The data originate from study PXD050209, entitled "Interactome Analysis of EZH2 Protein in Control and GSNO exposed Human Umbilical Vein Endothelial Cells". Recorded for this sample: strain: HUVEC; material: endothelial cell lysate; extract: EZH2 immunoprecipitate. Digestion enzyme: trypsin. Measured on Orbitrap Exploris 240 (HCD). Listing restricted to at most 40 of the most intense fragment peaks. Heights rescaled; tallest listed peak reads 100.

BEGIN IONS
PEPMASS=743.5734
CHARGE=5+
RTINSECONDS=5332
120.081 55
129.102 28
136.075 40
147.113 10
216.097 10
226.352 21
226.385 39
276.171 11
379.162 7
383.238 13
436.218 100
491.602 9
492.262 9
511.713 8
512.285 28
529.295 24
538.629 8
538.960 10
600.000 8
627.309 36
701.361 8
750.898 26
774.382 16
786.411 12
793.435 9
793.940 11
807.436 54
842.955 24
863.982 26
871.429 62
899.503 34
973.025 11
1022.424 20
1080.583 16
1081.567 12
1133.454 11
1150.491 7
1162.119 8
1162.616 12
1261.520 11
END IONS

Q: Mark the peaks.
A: 120.081 [imm F] | 129.102 [y1-H2O+] | 136.075 [imm Y] | 147.113 [y1+] | 216.097 [int. SQ] | 276.171 [b2+] | 379.162 [int. SQY] | 383.238 [y3+] | 436.218 [y7++] | 511.713 [y8++] | 512.285 [y4+] | 538.629 [b14+++] | 538.960 [b14+++ isotope] | 600.000 [b16+++] | 627.309 [y5+] | 701.361 [b12++] | 750.898 [b13++] | 774.382 [y6+] | 807.436 [b14++] | 863.982 [b15++] | 871.429 [y7+] | 899.503 [b16++] | 973.025 [b17++] | 1022.424 [y8+] | 1080.583 [b19++] | 1133.454 [y9-NH3+] | 1150.491 [y9+] | 1162.119 [b20++] | 1162.616 [b20++ isotope] | 1261.520 [y10-NH3+]

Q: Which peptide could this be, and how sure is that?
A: FKDLGEEHFKGLVLIAFSQYLQQC[Trioxidation]PFDEHVK
Assignment confidence: 0.90

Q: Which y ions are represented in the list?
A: y1, y3, y4, y5, y6, y7, y8 and y9.

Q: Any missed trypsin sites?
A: 2 missed, following K2 and K10.

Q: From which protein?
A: Albumin (ALB, P02769, Bos taurus), residues 35 to 65.